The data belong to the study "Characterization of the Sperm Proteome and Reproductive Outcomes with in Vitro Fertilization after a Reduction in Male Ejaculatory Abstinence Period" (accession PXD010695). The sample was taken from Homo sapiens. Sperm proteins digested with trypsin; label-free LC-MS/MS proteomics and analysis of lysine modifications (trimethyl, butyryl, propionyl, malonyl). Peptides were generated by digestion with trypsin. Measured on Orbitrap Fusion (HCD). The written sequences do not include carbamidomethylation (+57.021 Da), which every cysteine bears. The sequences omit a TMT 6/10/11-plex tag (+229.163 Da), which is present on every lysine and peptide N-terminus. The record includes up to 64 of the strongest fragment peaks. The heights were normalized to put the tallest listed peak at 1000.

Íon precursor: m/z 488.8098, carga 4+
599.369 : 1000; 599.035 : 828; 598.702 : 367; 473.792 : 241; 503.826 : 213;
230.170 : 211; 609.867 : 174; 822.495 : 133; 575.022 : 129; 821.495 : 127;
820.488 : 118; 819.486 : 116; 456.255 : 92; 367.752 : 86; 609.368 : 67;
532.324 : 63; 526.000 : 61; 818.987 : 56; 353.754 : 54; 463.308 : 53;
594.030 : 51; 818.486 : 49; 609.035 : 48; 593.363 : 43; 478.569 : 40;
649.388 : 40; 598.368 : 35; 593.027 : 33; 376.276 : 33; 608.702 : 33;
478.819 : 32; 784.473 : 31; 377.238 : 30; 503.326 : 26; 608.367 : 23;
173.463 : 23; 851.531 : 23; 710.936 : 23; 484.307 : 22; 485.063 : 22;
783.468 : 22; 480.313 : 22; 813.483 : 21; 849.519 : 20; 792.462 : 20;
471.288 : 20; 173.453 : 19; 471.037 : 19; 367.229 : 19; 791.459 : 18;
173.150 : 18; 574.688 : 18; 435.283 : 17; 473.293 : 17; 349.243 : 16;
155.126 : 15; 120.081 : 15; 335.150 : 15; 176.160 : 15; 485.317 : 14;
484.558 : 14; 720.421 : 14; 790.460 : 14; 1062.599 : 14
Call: FKPDKWSK
Chance of being right: 99%
Mods: only the fixed ones | Elemental formula: C82[13C]16H154N16[15N]4O20 | Calculated monoisotopic mass: 1951.2066 Da | Precursor mass error: +1.8 ppm | Share of listed intensity explained: 23% | Bonds covered: 6 of 7 | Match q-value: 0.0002 | Observed mass: 1951.210 Da | Order not shown by the fragments: P3-D4
What each peak is: 473.792 = b4^2, 503.826 = y4^2, 230.170 = cleaved tag, 609.867 = y6^2, 367.752 = b2^2, 526.000 = y7^3, 463.308 = y2, 649.388 = y3, 376.276 = y1, 377.238 = b1, 484.307 = precursor-H2O^4, 435.283 = b5^3, 349.243 = a1, 120.081 = Imm-F, 484.558 = precursor-NH3^4